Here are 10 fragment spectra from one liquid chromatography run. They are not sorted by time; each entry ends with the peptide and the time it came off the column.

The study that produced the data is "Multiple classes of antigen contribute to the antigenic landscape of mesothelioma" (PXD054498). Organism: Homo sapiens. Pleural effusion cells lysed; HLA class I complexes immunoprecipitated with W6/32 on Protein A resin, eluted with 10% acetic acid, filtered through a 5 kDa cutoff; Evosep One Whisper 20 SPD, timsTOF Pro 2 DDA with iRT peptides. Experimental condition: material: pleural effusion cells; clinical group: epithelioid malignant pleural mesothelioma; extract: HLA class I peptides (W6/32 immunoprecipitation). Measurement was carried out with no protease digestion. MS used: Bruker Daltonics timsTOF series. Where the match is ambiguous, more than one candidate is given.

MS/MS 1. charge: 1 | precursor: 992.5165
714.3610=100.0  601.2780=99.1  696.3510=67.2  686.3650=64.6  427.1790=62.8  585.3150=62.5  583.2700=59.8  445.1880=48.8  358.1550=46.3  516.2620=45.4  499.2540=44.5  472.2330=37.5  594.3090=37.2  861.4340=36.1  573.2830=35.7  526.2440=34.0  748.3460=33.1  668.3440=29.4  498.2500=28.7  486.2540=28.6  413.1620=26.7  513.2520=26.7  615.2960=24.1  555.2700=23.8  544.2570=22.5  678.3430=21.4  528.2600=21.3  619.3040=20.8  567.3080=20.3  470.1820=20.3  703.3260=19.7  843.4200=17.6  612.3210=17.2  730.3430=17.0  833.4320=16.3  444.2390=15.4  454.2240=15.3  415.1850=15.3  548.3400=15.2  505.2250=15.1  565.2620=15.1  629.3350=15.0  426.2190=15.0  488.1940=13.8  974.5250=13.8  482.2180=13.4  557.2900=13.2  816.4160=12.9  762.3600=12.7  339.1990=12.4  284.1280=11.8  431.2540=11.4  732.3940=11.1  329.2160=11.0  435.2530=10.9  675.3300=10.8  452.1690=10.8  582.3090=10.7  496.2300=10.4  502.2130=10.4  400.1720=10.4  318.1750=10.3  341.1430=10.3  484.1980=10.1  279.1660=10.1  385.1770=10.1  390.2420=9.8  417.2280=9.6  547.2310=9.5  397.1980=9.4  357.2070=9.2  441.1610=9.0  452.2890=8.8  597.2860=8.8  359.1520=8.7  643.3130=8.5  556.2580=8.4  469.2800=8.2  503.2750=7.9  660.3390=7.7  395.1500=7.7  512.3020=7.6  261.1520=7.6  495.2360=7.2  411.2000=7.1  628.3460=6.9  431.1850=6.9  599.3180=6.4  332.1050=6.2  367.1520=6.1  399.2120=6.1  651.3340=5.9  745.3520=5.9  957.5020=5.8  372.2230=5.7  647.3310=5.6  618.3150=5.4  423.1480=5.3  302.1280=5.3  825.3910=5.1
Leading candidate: LEDSVGLFL 99%
Interpreted peaks: b7 (714.3610); b6 (601.2780); b7-H2O (696.3510); a7 (686.3650); b4-H2O (427.1790); b6-H2O (583.2700); b4 (445.1880); b3 (358.1550); a5 (516.2620); b8 (861.4340); a6 (573.2830); b5-H2O (526.2440); b5 (544.2570); b8-H2O (843.4200); a8 (833.4320); y5 (548.3400); y7-H2O (732.3940); GLF internal (318.1750); y2 (279.1660); SVGL internal (357.2070); DSVG internal (359.1520); EDS internal (332.1050); DSV internal (302.1280)
Elution time: 54.1 minutes

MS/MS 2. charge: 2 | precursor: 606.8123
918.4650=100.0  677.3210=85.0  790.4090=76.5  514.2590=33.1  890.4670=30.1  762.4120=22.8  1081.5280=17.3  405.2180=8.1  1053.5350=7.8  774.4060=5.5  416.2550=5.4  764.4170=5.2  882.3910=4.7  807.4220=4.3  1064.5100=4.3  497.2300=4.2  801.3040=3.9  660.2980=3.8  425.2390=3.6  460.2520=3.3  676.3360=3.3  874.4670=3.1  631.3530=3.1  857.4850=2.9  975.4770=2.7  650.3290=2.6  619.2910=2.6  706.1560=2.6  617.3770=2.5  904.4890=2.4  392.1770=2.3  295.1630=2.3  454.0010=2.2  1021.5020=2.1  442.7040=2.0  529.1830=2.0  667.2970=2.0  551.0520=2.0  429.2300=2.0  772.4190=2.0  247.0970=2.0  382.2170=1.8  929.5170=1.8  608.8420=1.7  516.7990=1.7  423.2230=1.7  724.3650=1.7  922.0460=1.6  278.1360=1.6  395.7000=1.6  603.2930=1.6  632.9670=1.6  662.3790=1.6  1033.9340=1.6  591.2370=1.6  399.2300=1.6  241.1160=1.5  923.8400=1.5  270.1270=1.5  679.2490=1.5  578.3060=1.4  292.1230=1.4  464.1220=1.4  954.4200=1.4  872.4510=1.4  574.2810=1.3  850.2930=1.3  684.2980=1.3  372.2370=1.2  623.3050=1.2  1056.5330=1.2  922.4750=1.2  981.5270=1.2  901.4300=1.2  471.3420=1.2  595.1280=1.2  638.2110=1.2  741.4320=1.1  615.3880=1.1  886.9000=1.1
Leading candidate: REIDYIQYL 99%
Interpreted peaks: b7 (918.4650); b5 (677.3210); b6 (790.4090); b4 (514.2590); a7 (890.4670); a6 (762.4120); b8 (1081.5280); y3-H2O (405.2180); a8 (1053.5350); b8-NH3 (1064.5100); b4-NH3 (497.2300); b5-NH3 (660.2980); IDY internal (392.1770); y2 (295.1630); y3 (423.2230); b6++ (395.7000); b3 (399.2300); QY internal (292.1230); y8 (1056.5330); b7-NH3 (901.4300)
Elution time: 41.6 minutes

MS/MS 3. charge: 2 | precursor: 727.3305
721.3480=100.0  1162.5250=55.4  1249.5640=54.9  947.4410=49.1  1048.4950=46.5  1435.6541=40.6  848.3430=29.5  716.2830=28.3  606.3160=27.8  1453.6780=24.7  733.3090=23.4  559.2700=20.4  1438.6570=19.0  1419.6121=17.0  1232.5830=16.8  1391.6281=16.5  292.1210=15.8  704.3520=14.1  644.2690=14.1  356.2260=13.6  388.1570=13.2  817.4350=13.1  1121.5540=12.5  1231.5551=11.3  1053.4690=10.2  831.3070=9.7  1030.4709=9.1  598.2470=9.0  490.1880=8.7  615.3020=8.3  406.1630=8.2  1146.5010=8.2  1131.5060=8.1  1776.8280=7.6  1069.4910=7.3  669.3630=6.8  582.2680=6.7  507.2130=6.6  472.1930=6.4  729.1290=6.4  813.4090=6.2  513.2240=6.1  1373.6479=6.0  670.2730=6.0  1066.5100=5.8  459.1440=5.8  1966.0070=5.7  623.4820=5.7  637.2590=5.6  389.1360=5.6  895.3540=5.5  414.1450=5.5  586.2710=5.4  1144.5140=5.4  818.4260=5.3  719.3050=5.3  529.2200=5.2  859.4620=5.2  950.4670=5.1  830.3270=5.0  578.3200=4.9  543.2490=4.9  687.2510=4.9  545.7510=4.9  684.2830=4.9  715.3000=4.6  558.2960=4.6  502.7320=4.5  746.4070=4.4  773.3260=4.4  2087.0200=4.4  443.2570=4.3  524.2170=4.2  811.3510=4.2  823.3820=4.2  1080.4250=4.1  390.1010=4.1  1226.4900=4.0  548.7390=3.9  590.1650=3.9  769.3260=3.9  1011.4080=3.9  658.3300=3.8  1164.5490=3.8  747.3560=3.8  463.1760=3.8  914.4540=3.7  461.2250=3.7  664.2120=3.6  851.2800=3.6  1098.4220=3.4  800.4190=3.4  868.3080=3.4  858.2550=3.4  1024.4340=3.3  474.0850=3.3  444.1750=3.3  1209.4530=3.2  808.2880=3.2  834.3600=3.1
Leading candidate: KVQSYDPETNSW 99%
Interpreted peaks: b6 (721.3480); b10 (1162.5250); b11 (1249.5640); b8 (947.4410); b9 (1048.4950); y7 (848.3430); y6-NH3 (716.2830); b5 (606.3160); y6 (733.3090); y2 (292.1210); b3 (356.2260); y3-H2O (388.1570); b11-H2O (1231.5551); y7-NH3 (831.3070); b9-H2O (1030.4709); y4-NH3 (490.1880); y3 (406.1630); y4 (507.2130); y3-NH3 (389.1360); b10-H2O (1144.5140); PETNS internal (529.2200); y7-H2O (830.3270); a5 (578.3200); y6-H2O (715.3000); b4 (443.2570); y9-H2O (1080.4250); y10 (1226.4900); y8 (1011.4080); SYDP internal (463.1760); y9 (1098.4220); y10-NH3 (1209.4530)
Elution time: 20.2 minutes

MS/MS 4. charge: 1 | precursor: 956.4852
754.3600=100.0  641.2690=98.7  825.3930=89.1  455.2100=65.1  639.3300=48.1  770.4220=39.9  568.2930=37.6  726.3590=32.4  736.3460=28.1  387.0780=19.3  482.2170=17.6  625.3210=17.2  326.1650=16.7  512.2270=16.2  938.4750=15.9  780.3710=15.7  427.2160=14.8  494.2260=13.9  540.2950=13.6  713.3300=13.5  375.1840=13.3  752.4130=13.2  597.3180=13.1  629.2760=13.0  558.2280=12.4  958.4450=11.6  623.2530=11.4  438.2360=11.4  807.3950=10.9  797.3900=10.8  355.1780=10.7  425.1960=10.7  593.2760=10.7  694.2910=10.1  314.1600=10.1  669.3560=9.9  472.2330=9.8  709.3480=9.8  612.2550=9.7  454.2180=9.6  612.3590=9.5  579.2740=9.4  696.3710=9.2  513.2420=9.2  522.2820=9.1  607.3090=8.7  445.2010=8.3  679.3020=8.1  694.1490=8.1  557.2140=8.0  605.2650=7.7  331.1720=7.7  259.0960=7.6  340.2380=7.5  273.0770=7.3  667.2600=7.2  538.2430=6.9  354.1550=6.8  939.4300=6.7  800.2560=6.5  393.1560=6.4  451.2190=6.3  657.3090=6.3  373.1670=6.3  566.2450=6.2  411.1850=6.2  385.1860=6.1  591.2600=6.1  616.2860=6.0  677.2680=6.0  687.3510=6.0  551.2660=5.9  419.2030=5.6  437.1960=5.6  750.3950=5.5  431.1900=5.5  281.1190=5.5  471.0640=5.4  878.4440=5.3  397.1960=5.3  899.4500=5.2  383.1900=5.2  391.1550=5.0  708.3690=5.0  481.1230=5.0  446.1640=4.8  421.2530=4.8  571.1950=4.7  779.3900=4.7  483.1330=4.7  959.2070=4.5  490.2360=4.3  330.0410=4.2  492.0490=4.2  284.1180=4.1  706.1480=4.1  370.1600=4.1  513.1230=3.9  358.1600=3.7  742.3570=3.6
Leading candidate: GEPVEELAL 99%
Interpreted peaks: b7 (754.3600); b6 (641.2690); b8 (825.3930); EPVE internal (455.2100); PVEELA internal (639.3300); y7 (770.4220); PVEEL internal (568.2930); a7 (726.3590); b7-H2O (736.3460); EPV internal (326.1650); b5 (512.2270); prec-H2O (938.4750); b5-H2O (494.2260); y7-H2O (752.4130); b6-H2O (623.2530); b8-H2O (807.3950); a8 (797.3900); prec-NH3 (939.4300); y8 (899.4500); b4 (383.1900); b3 (284.1180); VEE internal (358.1600)
Elution time: 39.2 minutes

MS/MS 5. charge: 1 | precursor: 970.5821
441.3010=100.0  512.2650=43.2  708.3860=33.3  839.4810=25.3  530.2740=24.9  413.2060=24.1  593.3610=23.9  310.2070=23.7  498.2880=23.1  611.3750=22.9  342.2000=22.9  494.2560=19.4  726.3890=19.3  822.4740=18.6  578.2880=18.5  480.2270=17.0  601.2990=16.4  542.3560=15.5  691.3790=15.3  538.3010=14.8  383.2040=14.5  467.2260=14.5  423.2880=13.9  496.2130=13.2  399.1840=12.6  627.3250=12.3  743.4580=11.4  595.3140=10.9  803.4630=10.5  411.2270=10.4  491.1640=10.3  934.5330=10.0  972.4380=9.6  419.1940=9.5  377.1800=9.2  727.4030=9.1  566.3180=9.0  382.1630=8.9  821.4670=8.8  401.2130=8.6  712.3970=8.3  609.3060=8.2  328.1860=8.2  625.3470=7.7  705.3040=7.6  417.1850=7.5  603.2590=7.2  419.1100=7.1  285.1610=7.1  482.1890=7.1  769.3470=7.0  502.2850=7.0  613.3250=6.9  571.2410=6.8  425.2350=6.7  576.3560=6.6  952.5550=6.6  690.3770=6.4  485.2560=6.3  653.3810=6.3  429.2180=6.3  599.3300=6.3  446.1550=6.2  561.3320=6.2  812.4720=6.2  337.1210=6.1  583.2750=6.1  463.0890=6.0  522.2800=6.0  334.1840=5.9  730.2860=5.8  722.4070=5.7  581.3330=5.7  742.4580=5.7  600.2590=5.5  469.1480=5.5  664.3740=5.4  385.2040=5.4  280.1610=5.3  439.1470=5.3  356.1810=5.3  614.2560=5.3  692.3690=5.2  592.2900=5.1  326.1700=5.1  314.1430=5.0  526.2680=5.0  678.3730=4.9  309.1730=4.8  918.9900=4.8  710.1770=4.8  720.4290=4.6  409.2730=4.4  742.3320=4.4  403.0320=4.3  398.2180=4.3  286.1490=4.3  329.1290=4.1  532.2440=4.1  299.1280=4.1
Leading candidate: VEISTPVLI 99%
Interpreted peaks: y4 (441.3010); b5-H2O (512.2650); b7-H2O (708.3860); b8 (839.4810); b5 (530.2740); PVL internal (310.2070); y6-H2O (611.3750); b3 (342.2000); b7 (726.3890); y5 (542.3560); y4-H2O (423.2880); b6 (627.3250); b4-H2O (411.2270); b7 13C (727.4030); b8-H2O (821.4670); b6-H2O (609.3060); a5 (502.2850); prec-H2O (952.5550); b4 (429.2180); a6 (599.3300); y7 (742.4580); STPV internal (385.2040)
Elution time: 51.2 minutes

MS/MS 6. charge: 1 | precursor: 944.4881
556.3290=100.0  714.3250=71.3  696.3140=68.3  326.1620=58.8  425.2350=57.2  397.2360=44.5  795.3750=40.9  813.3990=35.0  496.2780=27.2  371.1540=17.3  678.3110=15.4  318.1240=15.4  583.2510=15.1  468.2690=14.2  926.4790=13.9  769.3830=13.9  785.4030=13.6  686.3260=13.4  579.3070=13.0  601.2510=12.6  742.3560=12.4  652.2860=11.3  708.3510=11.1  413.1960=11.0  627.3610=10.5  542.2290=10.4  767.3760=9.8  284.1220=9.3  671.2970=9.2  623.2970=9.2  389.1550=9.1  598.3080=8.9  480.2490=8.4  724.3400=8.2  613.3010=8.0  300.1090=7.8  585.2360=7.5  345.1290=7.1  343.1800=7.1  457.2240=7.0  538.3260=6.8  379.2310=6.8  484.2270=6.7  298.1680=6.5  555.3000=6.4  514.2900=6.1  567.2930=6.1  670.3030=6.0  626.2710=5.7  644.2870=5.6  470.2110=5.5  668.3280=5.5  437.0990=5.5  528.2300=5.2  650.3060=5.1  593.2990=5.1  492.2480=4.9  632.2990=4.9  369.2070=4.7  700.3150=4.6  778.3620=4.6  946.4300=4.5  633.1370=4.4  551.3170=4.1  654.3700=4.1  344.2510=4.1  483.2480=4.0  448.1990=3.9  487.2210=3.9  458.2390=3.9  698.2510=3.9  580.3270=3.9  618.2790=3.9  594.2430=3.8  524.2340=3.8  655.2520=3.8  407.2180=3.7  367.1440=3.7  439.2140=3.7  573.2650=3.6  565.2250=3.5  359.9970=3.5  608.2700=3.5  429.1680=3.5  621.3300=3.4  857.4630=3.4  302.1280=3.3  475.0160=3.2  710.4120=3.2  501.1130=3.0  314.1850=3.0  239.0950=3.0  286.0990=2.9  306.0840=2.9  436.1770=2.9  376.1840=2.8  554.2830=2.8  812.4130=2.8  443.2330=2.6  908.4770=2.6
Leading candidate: SETAPDLVL 99%
Interpreted peaks: y5 (556.3290); b7 (714.3250); b7-H2O (696.3140); PDLV internal (425.2350); b8-H2O (795.3750); b8 (813.3990); b4-H2O (371.1540); b3 (318.1240); b6-H2O (583.2510); prec-H2O (926.4790); a8 (785.4030); a7 (686.3260); b6 (601.2510); y6 (627.3610); APD internal (284.1220); b4 (389.1550); y5-H2O (538.3260); y3 (344.2510); y8 (857.4630); ETA internal (302.1280); y7-H2O (710.4120)
Elution time: 39.0 minutes

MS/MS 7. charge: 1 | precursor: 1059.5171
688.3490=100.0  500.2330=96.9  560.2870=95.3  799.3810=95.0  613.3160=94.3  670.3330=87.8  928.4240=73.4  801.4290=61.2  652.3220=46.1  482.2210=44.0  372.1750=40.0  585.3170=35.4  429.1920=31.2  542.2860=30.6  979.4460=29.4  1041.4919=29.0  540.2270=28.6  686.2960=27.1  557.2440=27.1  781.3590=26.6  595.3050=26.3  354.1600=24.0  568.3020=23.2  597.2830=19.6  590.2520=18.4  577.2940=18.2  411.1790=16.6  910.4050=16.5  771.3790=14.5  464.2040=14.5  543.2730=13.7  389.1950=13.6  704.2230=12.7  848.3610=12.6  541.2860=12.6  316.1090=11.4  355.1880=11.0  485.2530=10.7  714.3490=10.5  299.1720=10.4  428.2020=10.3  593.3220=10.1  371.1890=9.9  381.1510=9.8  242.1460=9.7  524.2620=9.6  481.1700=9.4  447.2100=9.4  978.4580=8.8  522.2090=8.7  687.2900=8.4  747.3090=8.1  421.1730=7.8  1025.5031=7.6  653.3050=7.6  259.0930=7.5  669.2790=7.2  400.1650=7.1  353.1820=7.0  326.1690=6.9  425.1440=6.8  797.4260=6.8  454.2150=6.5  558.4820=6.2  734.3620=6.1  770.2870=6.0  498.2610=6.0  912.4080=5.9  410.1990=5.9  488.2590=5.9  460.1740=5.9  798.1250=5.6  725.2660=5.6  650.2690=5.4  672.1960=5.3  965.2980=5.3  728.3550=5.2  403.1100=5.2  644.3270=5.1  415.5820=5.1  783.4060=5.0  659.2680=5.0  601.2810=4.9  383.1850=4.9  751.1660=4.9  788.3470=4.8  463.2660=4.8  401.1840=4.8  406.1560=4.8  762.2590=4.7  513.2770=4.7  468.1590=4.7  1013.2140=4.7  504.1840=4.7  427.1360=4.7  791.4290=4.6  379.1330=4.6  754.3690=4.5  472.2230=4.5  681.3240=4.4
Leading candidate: EEIQLGEEL 99%
Interpreted peaks: y6 (688.3490); b4 (500.2330); y5 (560.2870); b7 (799.3810); b5 (613.3160); b6 (670.3330); b8 (928.4240); y7 (801.4290); b6-H2O (652.3220); b4-H2O (482.2210); b3 (372.1750); a5 (585.3170); y4-H2O (429.1920); y5-H2O (542.2860); prec-H2O (1041.4919); b7-H2O (781.3590); b5-H2O (595.3050); b8-H2O (910.4050); a7 (771.3790); GEE internal (316.1090); QLG internal (299.1720); EIQ internal (371.1890); IQ internal (242.1460); y4 (447.2100); b6-NH3 (653.3050); b2 (259.0930); EIQ-H2O internal (353.1820)
Elution time: 37.0 minutes

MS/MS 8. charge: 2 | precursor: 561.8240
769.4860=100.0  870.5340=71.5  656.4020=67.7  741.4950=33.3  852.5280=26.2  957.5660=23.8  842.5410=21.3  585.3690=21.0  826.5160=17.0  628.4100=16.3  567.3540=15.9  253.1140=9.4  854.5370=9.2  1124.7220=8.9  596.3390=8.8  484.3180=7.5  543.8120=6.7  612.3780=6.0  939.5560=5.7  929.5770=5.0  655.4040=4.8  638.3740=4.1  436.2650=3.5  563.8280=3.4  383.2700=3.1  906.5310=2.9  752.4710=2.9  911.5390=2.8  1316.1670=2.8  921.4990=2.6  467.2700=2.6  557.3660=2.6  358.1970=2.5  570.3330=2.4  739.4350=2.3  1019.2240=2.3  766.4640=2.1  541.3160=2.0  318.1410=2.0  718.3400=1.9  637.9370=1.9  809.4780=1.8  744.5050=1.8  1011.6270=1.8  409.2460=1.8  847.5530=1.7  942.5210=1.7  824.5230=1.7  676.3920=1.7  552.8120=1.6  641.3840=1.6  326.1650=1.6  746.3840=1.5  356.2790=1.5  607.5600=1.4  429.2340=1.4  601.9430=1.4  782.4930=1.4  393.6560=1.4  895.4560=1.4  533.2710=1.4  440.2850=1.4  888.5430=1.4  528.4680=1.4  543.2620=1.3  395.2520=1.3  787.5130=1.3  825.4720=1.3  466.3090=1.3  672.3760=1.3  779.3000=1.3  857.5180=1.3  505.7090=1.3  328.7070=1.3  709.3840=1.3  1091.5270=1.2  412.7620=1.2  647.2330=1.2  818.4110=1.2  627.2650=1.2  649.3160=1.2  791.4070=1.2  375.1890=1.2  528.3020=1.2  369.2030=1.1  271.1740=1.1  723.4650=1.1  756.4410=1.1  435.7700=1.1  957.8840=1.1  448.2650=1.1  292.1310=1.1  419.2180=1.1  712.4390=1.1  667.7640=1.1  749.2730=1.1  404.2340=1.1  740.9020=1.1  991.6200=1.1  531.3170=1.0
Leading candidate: RLLTTALTSF 99%
Interpreted peaks: b7 (769.4860); b8 (870.5340); b6 (656.4020); a7 (741.4950); b8-H2O (852.5280); b9 (957.5660); a8 (842.5410); b5 (585.3690); a6 (628.4100); b5-H2O (567.3540); y2 (253.1140); b4 (484.3180); b9-H2O (939.5560); a9 (929.5770); b3 (383.2700); b7-NH3 (752.4710); a5 (557.3660); prec-H2O++ (552.8120); b4-H2O (466.3090); b6++ (328.7070); b8++ (435.7700)
Elution time: 45.3 minutes

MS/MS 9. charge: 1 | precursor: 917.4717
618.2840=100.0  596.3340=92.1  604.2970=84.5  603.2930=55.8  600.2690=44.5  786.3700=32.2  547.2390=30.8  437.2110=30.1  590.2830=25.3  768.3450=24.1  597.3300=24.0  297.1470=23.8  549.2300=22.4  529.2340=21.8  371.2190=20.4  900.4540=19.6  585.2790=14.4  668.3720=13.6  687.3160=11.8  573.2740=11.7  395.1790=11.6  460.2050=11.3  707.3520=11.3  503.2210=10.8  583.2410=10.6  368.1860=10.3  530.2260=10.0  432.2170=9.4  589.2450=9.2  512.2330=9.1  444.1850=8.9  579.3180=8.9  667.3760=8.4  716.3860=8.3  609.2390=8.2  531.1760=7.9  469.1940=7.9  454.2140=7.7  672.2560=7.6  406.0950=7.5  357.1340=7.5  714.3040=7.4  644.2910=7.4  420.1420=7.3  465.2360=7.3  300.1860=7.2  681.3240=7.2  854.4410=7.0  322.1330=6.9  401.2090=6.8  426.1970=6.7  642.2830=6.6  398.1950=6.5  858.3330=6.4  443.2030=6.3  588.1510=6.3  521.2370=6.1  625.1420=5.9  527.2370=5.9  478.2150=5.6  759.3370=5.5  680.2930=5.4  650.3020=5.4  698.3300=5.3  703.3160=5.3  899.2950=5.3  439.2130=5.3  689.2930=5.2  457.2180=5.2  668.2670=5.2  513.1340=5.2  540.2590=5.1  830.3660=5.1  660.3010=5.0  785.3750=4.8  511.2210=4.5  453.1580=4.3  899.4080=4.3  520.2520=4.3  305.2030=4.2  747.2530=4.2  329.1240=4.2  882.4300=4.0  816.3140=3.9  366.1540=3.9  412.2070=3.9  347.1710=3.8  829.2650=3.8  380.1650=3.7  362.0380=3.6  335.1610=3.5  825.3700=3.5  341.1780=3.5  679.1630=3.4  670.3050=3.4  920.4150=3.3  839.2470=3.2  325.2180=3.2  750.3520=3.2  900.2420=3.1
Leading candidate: YSAPQAPAL 99%
Interpreted peaks: b6 (618.2840); y6 (596.3340); b6-H2O (600.2690); b8 (786.3700); b5 (547.2390); a6 (590.2830); b8-H2O (768.3450); y6 13C (597.3300); APQ internal (297.1470); b5-H2O (529.2340); y4 (371.2190); prec-NH3 (900.4540); APQA internal (368.1860); b5-NH3 (530.2260); y6-NH3 (579.3180); y7 (667.3760); PQAPA internal (465.2360); y3 (300.1860); b3 (322.1330); b7-NH3 (698.3300)
Elution time: 25.7 minutes

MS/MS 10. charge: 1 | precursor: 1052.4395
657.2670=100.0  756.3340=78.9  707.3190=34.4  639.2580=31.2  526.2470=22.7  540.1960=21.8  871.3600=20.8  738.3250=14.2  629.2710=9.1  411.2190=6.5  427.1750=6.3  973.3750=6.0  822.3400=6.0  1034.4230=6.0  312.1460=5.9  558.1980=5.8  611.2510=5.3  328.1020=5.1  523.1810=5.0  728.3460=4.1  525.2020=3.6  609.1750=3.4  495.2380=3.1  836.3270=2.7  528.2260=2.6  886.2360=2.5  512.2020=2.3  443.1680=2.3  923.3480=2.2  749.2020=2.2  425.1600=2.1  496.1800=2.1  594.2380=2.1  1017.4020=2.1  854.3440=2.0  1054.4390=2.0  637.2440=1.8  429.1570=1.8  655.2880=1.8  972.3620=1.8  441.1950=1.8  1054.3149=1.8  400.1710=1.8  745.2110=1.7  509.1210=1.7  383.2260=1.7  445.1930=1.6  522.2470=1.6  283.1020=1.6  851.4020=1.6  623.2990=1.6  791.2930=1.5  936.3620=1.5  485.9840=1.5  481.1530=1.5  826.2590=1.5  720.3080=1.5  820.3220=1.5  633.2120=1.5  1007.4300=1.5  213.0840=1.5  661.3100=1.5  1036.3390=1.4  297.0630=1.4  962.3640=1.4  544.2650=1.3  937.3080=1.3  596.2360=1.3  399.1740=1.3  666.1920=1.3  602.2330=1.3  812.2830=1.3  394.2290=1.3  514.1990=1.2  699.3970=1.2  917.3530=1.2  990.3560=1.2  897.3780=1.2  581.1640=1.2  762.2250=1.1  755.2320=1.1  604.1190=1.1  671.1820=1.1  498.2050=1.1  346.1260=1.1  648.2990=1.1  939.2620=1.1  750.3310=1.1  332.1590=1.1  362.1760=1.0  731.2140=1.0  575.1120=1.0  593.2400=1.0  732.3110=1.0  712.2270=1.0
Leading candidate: ETDPDVVDY 99%
Interpreted peaks: b6 (657.2670); b7 (756.3340); y6 (707.3190); b6-H2O (639.2580); PDVVD internal (526.2470); b8 (871.3600); b7-H2O (738.3250); a6 (629.2710); PDVV internal (411.2190); DPDV internal (427.1750); y7 (822.3400); prec-H2O (1034.4230); b5 (558.1980); a7 (728.3460); y4 (495.2380); b4 (443.1680); b4-H2O (425.1600); TDPD internal (429.1570); DP internal (213.0840); b3 (346.1260)
Elution time: 20.7 minutes